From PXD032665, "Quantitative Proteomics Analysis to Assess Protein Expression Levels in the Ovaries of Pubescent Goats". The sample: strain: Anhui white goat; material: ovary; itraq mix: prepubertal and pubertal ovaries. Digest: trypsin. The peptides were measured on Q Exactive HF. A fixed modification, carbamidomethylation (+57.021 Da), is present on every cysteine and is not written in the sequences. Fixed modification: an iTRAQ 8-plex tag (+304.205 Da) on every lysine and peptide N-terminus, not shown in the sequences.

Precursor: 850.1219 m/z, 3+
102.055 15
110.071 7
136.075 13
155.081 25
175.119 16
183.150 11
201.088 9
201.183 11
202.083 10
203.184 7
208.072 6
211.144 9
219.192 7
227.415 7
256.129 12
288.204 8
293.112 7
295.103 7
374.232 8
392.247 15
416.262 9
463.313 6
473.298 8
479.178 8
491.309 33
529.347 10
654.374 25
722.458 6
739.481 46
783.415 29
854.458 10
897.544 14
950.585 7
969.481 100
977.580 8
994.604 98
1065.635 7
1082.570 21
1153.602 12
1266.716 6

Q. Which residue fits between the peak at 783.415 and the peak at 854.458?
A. The residue mass of alanine (A) is 71.037, which matches the gap of 71.043.

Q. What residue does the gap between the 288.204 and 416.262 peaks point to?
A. A difference of 128.058 is observed; it matches glutamine (Q), residue mass 128.059.

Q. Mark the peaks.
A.
102.055: imm. E
136.075: imm. Y
155.081: PG internal
175.119: y(1)
183.150: PI-28 internal
201.088: EA internal
202.083: NS internal
211.144: PI internal
256.129: SAP internal
288.204: y(2)
293.112: YE internal
392.247: b(1)
416.262: y(3)
463.313: a(2)
473.298: b(2)-18
479.178: YEAD internal
491.309: b(2)
529.347: y(4)
654.374: b(3)
722.458: y(6)-17
739.481: y(6)
783.415: b(4)
854.458: b(5)
897.544: y(8)
969.481: b(6)
977.580: y(9)-17
994.604: y(9)
1065.635: y(10)
1082.570: b(7)
1153.602: b(8)
1266.716: y(12)

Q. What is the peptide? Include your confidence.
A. SVYEADLAENSAPGTPILQLR - near certain, 99%

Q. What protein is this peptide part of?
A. Cadherin domain-containing protein (A0A8C2QRA5), residues 312 to 332; it is shared, with other genes numbering 7.

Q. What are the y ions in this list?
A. y1, y2, y3, y4, y6, y8, y9, y10 and y12.

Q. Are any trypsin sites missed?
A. None.